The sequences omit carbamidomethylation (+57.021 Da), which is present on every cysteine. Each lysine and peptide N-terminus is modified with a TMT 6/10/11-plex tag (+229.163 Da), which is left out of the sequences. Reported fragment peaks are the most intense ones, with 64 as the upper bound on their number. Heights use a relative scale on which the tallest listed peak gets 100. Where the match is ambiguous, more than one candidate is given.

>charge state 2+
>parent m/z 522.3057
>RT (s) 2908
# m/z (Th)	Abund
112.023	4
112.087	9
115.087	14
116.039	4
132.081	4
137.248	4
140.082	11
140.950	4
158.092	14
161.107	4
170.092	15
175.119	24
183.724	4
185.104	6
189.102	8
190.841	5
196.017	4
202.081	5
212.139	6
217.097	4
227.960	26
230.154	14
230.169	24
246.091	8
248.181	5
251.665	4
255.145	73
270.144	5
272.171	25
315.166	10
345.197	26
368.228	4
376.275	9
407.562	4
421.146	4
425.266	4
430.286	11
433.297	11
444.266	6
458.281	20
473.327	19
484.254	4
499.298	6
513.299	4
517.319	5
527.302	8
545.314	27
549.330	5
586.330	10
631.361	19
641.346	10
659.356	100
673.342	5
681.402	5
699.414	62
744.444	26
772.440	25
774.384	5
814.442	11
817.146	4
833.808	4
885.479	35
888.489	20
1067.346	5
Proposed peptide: DLSNLPR
ID confidence: 99%
Mods: only the fixed ones; Calculated mass: 1042.5974 Da; Precursor error: -0.5 ppm; Matched intensity: 63%; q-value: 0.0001; From protein: Karst, isoform E (kst, A8JNJ6); Species: Drosophila melanogaster; Order not fixed by the main ion series: none
Peak annotations: 112.087: imm(R-NH3), 158.092: y1-NH3, 175.119: y1, 202.081: int(SN), 230.169: intact tag, 255.145: y2-NH3, 272.171: y2, 315.166: int(LSN), 345.197: b1, 368.228: y3-NH3, 430.286: a2, 458.281: b2, 499.298: y4, 513.299: prec-H2O++, 517.319: a3, 527.302: b3-H2O, 545.314: b3, 586.330: y5, 631.361: a4, 641.346: b4-H2O, 659.356: b4, 681.402: y6-H2O, 699.414: y6, 744.444: a5, 772.440: b5

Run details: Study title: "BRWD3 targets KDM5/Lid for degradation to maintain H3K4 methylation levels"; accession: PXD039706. Sample from Drosophila melanogaster. Conditions of this sample: material: embryos; time: 18-24 h after egg laying; extract: anti-HA immunoprecipitation; mixed conditions: BRWD3-HA IP and Oregon-R control IP, 3 replicates each. Digest: trypsin. Tandem mass spectra were obtained on Orbitrap Fusion by means of HCD fragmentation.